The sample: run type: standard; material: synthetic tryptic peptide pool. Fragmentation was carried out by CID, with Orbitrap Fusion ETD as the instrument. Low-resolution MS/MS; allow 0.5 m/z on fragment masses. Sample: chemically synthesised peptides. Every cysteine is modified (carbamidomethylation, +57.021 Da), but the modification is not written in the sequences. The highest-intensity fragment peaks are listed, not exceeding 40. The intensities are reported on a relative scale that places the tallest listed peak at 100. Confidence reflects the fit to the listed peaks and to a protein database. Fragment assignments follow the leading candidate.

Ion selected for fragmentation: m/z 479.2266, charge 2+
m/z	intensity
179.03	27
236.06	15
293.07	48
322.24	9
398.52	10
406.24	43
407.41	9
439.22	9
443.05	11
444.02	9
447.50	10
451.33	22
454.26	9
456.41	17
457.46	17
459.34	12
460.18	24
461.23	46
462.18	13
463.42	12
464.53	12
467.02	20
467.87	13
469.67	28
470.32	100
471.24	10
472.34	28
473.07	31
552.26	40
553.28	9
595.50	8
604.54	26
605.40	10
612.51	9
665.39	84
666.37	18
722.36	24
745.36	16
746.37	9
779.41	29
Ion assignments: 179.03 y1+, 236.06 y2+, 293.07 y3+, 406.24 y4+, 439.22 b4+, 552.26 b5+, 665.39 b6+, 722.36 b7+, 779.41 b8+, 470.32 prec-H2O++, 407.41 y4+ 13C, 553.28 b5+ 13C, 666.37 b6+ 13C
Possible identities: {"DSHVLLGGC": "firm, 99%"}
Modified residues: only the fixed ones
Mass error: +0.1 ppm
Explained intensity: 51%
Bonds covered: 5 of 8
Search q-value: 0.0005
Cleavage: one end was not made by the enzyme
Order not fixed by the main ion series: D1-V4